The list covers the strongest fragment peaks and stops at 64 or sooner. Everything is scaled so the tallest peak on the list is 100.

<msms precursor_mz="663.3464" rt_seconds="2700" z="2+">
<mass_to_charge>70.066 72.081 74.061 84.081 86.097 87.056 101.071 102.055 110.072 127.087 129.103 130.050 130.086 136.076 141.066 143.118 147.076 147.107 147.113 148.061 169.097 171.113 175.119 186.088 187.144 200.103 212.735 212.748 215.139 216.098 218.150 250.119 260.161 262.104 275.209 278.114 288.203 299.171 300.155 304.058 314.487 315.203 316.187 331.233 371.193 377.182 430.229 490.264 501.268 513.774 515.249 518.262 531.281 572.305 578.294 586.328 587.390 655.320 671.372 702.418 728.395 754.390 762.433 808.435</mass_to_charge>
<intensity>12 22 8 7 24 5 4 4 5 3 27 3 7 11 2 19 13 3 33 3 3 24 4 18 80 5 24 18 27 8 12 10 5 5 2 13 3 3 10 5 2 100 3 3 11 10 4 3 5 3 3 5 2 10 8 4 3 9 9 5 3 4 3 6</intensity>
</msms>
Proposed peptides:
1. AVEAFHVAADPAK (99%)
PTMs: none | Molecular formula: C60H92N16O18 | Calculated mass: 1324.6776 Da | Bonds covered: 11 of 12 | Neutral mass: 1324.678 Da
Interpreted peaks: 70.066 = imm P; 72.081 = imm V; 84.081 = imm K-NH3; 102.055 = imm E; 110.072 = imm H; 129.103 = y1-H2O; 130.086 = y1-NH3; 143.118 = a2; 147.113 = y1; 169.097 = internal-PA; 171.113 = b2; 218.150 = y2; 300.155 = b3; 315.203 = y3; 371.193 = b4; 430.229 = y4; 490.264 = a5; 501.268 = y5; 513.774 = y10(2+); 518.262 = b5; 572.305 = y6; 578.294 = y11(2+); 655.320 = b6; 671.372 = y7; 754.390 = b7; 808.435 = y8

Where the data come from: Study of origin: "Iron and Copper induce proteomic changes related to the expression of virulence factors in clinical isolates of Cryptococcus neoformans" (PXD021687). Sample source (organism): Cryptococcus neoformans VNI. The sample: strain: clinical isolate 2807 (VNI); material: cytoplasmic protein extract of yeast cells; medium: minimal medium. Digested with trypsin. Instrument used: Q Exactive HF.